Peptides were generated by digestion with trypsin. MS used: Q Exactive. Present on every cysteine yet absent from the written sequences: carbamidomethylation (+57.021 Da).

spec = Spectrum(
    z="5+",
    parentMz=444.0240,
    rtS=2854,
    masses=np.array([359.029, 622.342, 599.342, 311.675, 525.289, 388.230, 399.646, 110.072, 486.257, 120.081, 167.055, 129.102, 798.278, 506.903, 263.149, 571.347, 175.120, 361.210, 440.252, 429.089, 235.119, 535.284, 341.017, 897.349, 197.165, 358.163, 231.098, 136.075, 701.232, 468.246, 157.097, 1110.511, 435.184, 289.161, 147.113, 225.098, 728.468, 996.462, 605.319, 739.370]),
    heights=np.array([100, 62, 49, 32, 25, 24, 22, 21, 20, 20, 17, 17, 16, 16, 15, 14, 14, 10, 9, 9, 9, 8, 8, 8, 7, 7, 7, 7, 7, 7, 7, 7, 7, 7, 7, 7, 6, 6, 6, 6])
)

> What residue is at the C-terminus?
Arginine, written R.

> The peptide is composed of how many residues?
The peptide is 19 residues long.

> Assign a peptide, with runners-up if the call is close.
KLEDIVPSSHNCDVPHVNR
How sure: almost certain

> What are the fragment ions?
Imm-H = 110.072, y1 = 175.120, internal SH = 225.098, b4-NH3^2 = 235.119, y4^2 = 263.149, y2 = 289.161, y5^2 = 311.675, internal LED = 358.163, y6^2 = 361.210, y3 = 388.230, b4-H2O = 468.246, b4 = 486.257, y13^3 = 506.903, y4 = 525.289, a5 = 571.347, b5 = 599.342, y5-NH3 = 605.319, y5 = 622.342, p^3 = 739.370, y8 = 996.462, y9 = 1110.511

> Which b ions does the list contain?
b4 and b5.